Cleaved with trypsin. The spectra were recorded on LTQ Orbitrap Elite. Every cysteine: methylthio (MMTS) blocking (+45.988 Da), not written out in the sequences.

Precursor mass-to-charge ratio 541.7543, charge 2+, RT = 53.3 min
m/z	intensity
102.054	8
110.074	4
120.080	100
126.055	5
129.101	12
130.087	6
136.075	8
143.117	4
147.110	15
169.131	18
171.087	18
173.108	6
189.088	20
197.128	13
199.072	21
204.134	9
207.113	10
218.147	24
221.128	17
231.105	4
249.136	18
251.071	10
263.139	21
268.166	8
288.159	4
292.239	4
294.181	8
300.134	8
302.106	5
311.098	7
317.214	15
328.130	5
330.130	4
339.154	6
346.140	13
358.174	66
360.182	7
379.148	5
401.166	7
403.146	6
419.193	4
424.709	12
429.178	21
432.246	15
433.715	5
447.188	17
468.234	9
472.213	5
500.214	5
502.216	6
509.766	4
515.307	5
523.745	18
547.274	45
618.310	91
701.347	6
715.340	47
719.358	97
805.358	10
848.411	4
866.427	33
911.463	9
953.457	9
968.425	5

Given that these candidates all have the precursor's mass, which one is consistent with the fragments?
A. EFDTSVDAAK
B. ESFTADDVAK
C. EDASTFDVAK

B, namely ESFTADDVAK. How many b and y ions match? 3 for A, 11 for B and 6 for C.

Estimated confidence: 0.99
Assignments: 102.05 -> a1+ | 120.08 -> immonium F | 129.10 -> y1-H2O+ | 130.09 -> y1-NH3+ | 147.11 -> y1+ | 189.09 -> a2+ | 199.07 -> b2-H2O+ | 218.15 -> y2+ | 317.21 -> y3+ | 330.13 -> int(DDV) | 346.14 -> b3-H2O+ | 360.18 -> y7++ | 401.17 -> int(ADDV) | 403.15 -> int(TADD) | 424.71 -> y8-H2O++ | 432.25 -> y4+ | 433.72 -> y8++ | 447.19 -> b4-H2O+ | 547.27 -> y5+ | 618.31 -> y6+ | 701.35 -> y7-H2O+ | 719.36 -> y7+ | 848.41 -> y8-H2O+ | 866.43 -> y8+ | 953.46 -> y9+